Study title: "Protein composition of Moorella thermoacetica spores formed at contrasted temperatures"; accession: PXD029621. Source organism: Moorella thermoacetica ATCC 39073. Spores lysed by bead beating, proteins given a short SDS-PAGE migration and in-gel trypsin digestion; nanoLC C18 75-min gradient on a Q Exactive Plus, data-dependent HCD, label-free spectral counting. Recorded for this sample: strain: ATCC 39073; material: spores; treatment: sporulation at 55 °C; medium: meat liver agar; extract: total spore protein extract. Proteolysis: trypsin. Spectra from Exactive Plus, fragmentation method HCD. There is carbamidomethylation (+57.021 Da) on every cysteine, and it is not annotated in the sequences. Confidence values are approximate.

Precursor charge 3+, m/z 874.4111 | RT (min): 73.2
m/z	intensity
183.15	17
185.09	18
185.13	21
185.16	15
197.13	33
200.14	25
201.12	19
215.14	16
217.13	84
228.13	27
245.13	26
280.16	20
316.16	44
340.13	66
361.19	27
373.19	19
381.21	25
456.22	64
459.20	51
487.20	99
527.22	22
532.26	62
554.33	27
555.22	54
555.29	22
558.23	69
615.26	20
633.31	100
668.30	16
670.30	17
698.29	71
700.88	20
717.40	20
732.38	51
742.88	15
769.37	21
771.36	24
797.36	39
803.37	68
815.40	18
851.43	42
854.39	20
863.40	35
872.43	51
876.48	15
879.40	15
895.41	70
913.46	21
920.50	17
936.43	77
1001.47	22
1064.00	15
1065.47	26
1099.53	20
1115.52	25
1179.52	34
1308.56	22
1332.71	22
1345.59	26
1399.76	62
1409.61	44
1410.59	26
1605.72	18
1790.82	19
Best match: QMPFAGTVPSPVTENEGM[+15.9949]VTGNWR (confidence 0.99)
Elemental formula: C113H173N31O37S2; Mass error: +2.5 ppm; Bonds covered: 12 of 23; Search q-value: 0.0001; Neutral mass: 2620.211 Da; Order not shown by the fragments: Q1-V8, P9-S10, P11-V12, G21-N22, W23-R24
Fragment assignments: 633.31 is y5; 487.20 is b4-NH3; 936.43 is y8; 895.41 is y16++; 558.23 is b5-NH3; 803.37 is y14++; 340.13 is b3-NH3; 532.26 is y4; 872.43 is y8-CH4SO; 732.38 is y6; 1409.61 is y12; 316.16 is PFA internal; 1179.52 is y10; 361.19 is y2; 1065.47 is y9; 1115.52 is y10-CH4SO; 381.21 is VPSP internal; 1308.56 is y11; 1001.47 is y9-CH4SO; 615.26 is b6-NH3; 373.19 is PFAG internal; 1605.72 is y14; 670.30 is PVTENE internal; 879.40 is y7